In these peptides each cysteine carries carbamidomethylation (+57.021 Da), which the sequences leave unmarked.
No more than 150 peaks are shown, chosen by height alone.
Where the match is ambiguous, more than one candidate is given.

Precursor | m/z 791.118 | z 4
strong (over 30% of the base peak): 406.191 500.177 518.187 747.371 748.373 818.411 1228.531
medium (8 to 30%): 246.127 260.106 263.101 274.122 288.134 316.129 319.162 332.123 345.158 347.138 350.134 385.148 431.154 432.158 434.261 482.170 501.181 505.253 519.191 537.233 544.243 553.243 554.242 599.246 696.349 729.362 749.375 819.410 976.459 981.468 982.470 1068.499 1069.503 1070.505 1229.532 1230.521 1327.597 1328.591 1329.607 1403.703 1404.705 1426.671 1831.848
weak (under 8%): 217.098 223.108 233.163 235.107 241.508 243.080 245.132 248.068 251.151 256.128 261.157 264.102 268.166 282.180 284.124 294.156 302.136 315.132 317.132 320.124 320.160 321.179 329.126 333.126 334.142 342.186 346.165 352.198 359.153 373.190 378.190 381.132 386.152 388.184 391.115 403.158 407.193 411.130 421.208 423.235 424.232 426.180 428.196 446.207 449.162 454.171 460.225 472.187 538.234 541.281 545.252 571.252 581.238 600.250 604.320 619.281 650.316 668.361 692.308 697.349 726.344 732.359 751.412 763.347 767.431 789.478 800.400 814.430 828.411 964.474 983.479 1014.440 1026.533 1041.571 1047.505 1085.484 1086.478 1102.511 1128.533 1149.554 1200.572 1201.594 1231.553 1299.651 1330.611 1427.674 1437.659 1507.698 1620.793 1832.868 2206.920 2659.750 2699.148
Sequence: EGFDSVCLATLHPNGHVVCSYAPLMSDGK
How sure: 99%
Formula: C136H209N37O44S3 | Calculated monoisotopic mass: 3160.4416 Da | Bonds covered: 14 of 28 | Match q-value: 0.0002 | Neutral mass: 3160.443 Da | Residues the ladder does not order: E1-F3, S5-H12, P13-H16, D27-K29
Matched peaks: 235.107 int. YA | 245.132 int. LM | 246.127 int. CL-CO | 248.068 int. CS | 251.151 int. LH | 260.106 int. VC | 263.101 int. FD | 264.102 int. FD isotope | 274.122 int. CL | 282.180 int. APL | 294.156 int. GHV | 302.136 y3-NH3 | 316.129 b3-H2O | 317.132 b3-H2O isotope | 319.162 y3 | 320.124 int. GFD | 320.160 y3 isotope | 329.126 int. SVC-H2O | 332.123 int. FDS-H2O | 333.126 int. FDS-H2O isotope | 334.142 b3 | 342.186 int. PLM | 345.158 int. CLA | 346.165 int. CLA isotope | 347.138 int. SVC | 350.134 int. FDS | 352.198 int. TLH | 373.190 int. VCL | 388.184 y4-H2O | 406.191 y4 | 407.193 y4 isotope | 411.130 int. CSY | 423.235 int. ATLH | 424.232 int. ATLH isotope | 431.154 b4-H2O | 432.158 b4-H2O isotope | 446.207 int. CLAT | 449.162 b4 | 460.225 int. SVCL | 482.170 int. CSYA | 505.253 int. PNGHV | 518.187 b5-H2O | 519.191 b5-H2O isotope | 537.233 y5 | 538.234 y5 isotope | 544.243 int. PLMSD | 545.252 int. PLMSD isotope | 604.320 int. PNGHVV | 650.316 y6 | 729.362 y7-H2O | 747.371 y7 | 748.373 y7 isotope | 749.375 y7 2nd isotope | 800.400 y8-H2O | 818.411 y8 | 819.410 y8 isotope | 976.459 y18-NH3^2+ | 981.468 y9 | 982.470 y9 isotope | 983.479 y9 2nd isotope | 1068.499 y10 | 1069.503 y10 isotope | 1070.505 y10 2nd isotope | 1228.531 y11 | 1229.532 y11 isotope | 1230.521 y11 2nd isotope | 1327.597 y12 | 1328.591 y12 isotope | 1329.607 y12 2nd isotope | 1330.611 y12 3rd isotope | 1426.671 y13 | 1427.674 y13 isotope | 1507.698 y28-H2O^2+ | 1831.848 y17 | 1832.868 y17 isotope

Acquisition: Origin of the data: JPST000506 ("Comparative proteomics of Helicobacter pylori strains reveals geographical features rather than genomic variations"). enzyme=trypsin.